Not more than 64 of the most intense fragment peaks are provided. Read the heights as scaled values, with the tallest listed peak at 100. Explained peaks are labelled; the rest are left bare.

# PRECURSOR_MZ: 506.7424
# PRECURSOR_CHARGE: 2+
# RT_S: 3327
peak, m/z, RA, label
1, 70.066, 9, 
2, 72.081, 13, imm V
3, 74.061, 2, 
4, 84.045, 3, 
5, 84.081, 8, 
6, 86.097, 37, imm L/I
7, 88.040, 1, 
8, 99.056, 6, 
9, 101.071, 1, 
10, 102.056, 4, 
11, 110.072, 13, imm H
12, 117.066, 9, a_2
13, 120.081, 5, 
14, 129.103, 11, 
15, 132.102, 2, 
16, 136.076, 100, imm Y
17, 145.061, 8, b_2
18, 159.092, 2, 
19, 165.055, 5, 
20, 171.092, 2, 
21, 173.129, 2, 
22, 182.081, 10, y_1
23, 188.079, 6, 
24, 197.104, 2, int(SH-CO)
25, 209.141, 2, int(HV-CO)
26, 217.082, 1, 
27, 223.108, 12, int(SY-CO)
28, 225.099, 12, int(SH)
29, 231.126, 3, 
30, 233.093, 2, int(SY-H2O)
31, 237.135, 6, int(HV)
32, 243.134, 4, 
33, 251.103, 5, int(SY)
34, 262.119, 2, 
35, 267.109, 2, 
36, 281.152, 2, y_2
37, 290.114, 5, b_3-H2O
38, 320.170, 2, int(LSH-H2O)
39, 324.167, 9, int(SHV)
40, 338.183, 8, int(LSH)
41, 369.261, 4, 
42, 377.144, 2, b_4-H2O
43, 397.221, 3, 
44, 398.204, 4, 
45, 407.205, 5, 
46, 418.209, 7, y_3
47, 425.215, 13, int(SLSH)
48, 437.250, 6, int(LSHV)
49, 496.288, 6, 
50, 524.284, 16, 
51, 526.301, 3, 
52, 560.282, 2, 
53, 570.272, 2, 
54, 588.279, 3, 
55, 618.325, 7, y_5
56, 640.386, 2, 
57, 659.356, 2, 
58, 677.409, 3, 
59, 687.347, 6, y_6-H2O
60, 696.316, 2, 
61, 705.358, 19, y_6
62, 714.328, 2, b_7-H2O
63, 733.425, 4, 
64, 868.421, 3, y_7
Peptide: GSYSLSHVY (prob. 99%)
Mods: none; Calculated mass: 1011.4662 Da; Precursor mass error: +4.0 ppm; Explained intensity: 70%; Backbone bonds with an ion: 6 of 8; Precursor neutral mass: 1011.470 Da

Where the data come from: The biological source of the sample is Homo sapiens. The sample: extract: MHC class I immunoprecipitated peptides. There was no protease digestion in this experiment. Instrument: orbitrap.